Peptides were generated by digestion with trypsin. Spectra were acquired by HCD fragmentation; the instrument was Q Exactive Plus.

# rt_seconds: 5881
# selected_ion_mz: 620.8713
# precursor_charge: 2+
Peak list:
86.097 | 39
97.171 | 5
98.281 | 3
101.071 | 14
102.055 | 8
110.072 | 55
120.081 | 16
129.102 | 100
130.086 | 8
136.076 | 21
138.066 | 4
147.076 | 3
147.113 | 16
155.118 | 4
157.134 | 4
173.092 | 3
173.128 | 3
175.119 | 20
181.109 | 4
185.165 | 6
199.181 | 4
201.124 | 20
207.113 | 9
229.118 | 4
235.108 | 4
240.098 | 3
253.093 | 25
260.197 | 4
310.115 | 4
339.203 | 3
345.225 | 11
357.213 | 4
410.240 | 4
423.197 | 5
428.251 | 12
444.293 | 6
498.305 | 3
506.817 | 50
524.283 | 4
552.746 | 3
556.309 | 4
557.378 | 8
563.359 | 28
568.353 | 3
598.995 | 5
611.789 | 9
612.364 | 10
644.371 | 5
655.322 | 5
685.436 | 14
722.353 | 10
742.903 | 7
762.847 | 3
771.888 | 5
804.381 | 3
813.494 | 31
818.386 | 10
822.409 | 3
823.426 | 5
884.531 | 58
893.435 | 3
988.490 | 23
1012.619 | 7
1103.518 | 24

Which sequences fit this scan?
DLKAQQLVAVR
Estimated confidence: 99%

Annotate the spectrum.
86.097 Imm-L/I, 101.071 Imm-Q, 175.119 y1, 201.124 a2, 229.118 b2, 339.203 b3-H2O, 345.225 y3, 357.213 b3, 410.240 b4-H2O, 428.251 b4, 444.293 y4, 498.305 y9-NH3^2, 506.817 y9^2, 556.309 b5, 557.378 y5, 563.359 y10^2, 612.364 parent-NH3^2, 685.436 y6, 813.494 y7, 884.531 y8, 1012.619 y9
Probably co-isolated: HDGLYMYVSR (2+), giving 253.093 b2, 310.115 b3, 423.197 b4, 524.283 y4, 655.322 y5, 818.386 y6, 988.490 y8, 1103.518 y9